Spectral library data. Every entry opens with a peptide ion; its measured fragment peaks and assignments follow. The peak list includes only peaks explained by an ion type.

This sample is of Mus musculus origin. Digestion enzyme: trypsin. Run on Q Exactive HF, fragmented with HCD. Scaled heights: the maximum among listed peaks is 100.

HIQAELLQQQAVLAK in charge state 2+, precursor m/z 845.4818
1439.816 → 17 y13
998.602 → 8 y9
934.512 → 5 b8 M+1
933.504 → 5 b8
885.523 → 9 y8
805.454 → 27 b7
692.372 → 32 b6
595.319 → 8 b10++
586.315 → 55 b10-H2O++
579.285 → 20 b5
551.292 → 5 a5
430.303 → 7 y4
379.206 → 5 b3
361.199 → 34 b3-H2O
331.233 → 53 y3
257.122 → 18 internal QQ
251.150 → 67 b2
223.154 → 100 a2
218.149 → 24 y2
147.112 → 35 y1
130.086 → 9 y1-NH3
129.102 → 44 y1-H2O
Reliability: almost certain

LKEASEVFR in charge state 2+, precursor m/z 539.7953
965.498 → 5 y8
837.405 → 100 y7
819.395 → 14 y7-H2O
708.363 → 47 y6
637.329 → 17 y5
550.297 → 5 y4
483.254 → 12 y8++
371.230 → 5 b3
242.185 → 6 b2
213.123 → 7 b4-NH3++
175.119 → 61 y1
158.092 → 7 y1-NH3
129.111 → 6 R immonium
120.081 → 24 F immonium
Reliability: almost certain

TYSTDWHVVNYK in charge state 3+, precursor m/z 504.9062
759.420 → 6 y6
622.350 → 6 y5
523.286 → 7 y4
424.220 → 4 y3
310.175 → 8 y2
237.122 → 42 a2
159.091 → 14 W immonium
147.112 → 15 y1
136.075 → 100 Y immonium
130.086 → 10 y1-NH3
129.102 → 42 y1-H2O
Reliability: almost certain

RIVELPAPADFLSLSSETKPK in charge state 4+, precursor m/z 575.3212
1089.608 → 13 y10
976.531 → 28 y9
889.494 → 10 y8
779.477 → 22 b7
776.413 → 30 y7
760.400 → 15 y14++
751.484 → 16 a7
689.379 → 15 y6
611.386 → 99 b5
583.393 → 20 a5
498.302 → 100 b4
473.305 → 11 y4
431.189 → 18 internal PADF
372.260 → 5 y3
369.260 → 10 b3
284.124 → 50 internal PAD
244.165 → 36 y2
230.149 → 11 internal TK
226.154 → 5 y2-H2O
213.159 → 19 internal IV
211.144 → 12 internal LP
201.123 → 24 internal LS
185.164 → 48 internal IV-CO
183.149 → 13 internal LP-CO
173.128 → 25 internal LS-CO
169.097 → 22 internal PA
147.112 → 32 y1
141.102 → 26 internal PA-CO
130.086 → 24 y1-NH3
129.102 → 77 y1-H2O
120.081 → 100 F immonium
Reliability: almost certain

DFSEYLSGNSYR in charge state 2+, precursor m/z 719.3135
1175.530 → 29 y10
1088.497 → 16 y9
959.457 → 50 y8
796.393 → 56 y7
779.370 → 2 y7-NH3
683.308 → 74 y6
666.278 → 6 y6-NH3
596.277 → 28 y5
539.251 → 3 y4
522.226 → 3 y4-NH3
479.176 → 3 b4
461.165 → 12 b4-H2O
380.143 → 13 internal SEY
350.134 → 11 b3
338.181 → 3 y2
332.123 → 27 b3-H2O
321.155 → 3 y2-NH3
263.100 → 30 b2
235.107 → 100 a2
217.079 → 21 internal SE
201.123 → 14 internal LS
199.070 → 9 internal SE-H2O
189.086 → 9 internal SE-CO
183.112 → 3 internal LS-H2O
175.119 → 29 y1
173.128 → 3 internal LS-CO
158.093 → 3 y1-NH3
136.075 → 37 Y immonium
120.081 → 86 F immonium
Reliability: almost certain

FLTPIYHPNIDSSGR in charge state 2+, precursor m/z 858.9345
1456.703 → 5 y13
1355.660 → 32 y12
1258.614 → 7 y11
1145.530 → 23 y10
982.456 → 32 y9
845.406 → 100 y8
827.416 → 4 y8-H2O
728.866 → 5 y13++
678.340 → 23 y12++
511.265 → 7 internal PIYH
406.203 → 23 y4
374.207 → 4 internal PIY
301.129 → 9 internal YH
273.134 → 7 internal YH-CO
261.157 → 35 b2
235.118 → 7 internal HP
233.165 → 36 a2
228.134 → 4 internal NI
215.139 → 5 internal LT
211.143 → 19 internal PI
199.106 → 4 internal TP
183.148 → 16 internal PI-CO
175.119 → 23 y1
158.093 → 4 y1-NH3
136.076 → 8 Y immonium
120.081 → 29 F immonium
Reliability: almost certain